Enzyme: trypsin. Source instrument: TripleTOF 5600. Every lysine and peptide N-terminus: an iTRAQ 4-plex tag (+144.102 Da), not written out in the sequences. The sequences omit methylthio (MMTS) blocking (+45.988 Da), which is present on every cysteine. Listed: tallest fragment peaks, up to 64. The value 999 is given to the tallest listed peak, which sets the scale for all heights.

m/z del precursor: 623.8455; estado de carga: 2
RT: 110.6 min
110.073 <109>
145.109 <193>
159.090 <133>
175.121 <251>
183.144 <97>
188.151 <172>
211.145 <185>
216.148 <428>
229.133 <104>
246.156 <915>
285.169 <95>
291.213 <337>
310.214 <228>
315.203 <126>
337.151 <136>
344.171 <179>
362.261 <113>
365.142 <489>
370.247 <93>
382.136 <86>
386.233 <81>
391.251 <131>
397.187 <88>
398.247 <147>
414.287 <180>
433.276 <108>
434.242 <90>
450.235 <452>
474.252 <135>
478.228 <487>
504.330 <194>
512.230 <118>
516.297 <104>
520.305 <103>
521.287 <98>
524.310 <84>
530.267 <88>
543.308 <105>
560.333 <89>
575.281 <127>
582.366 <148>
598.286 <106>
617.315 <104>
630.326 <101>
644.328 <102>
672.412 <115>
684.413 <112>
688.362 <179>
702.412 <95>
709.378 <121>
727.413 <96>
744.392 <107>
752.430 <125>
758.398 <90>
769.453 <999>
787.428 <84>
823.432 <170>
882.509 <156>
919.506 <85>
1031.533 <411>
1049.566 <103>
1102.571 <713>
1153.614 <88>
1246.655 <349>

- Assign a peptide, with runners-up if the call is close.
  ACLPLVVDAR (0.99)

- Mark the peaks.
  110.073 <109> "none"
145.109 <193> "tag ion"
159.090 <133> "none"
175.121 <251> "y1+"
183.144 <97> "none"
188.151 <172> "a1+"
211.145 <185> "internal LP"
216.148 <428> "b1+"
229.133 <104> "y2-NH3+"
246.156 <915> "y2+"
285.169 <95> "none"
291.213 <337> "none"
310.214 <228> "internal PLV"
315.203 <126> "none"
337.151 <136> "a2+"
344.171 <179> "none"
362.261 <113> "none"
365.142 <489> "b2+"
370.247 <93> "none"
382.136 <86> "none"
386.233 <81> "none"
391.251 <131> "none"
397.187 <88> "none"
398.247 <147> "none"
414.287 <180> "none"
433.276 <108> "none"
434.242 <90> "none"
450.235 <452> "a3+"
474.252 <135> "none"
478.228 <487> "b3+"
504.330 <194> "none"
512.230 <118> "none"
516.297 <104> "none"
520.305 <103> "none"
521.287 <98> "none"
524.310 <84> "internal PLVVD"
530.267 <88> "none"
543.308 <105> "none"
560.333 <89> "none"
575.281 <127> "b4+"
582.366 <148> "none"
598.286 <106> "none"
617.315 <104> "none"
630.326 <101> "none"
644.328 <102> "none"
672.412 <115> "y6+"
684.413 <112> "none"
688.362 <179> "b5+"
702.412 <95> "none"
709.378 <121> "none"
727.413 <96> "none"
744.392 <107> "none"
752.430 <125> "y7-NH3+"
758.398 <90> "none"
769.453 <999> "y7+"
787.428 <84> "b6+"
823.432 <170> "none"
882.509 <156> "none"
919.506 <85> "none"
1031.533 <411> "y9+"
1049.566 <103> "none"
1102.571 <713> "none"
1153.614 <88> "none"
1246.655 <349> "none"

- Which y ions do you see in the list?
  y1, y2, y6, y7 and y9.

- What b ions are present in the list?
  b1, b2, b3, b4, b5 and b6.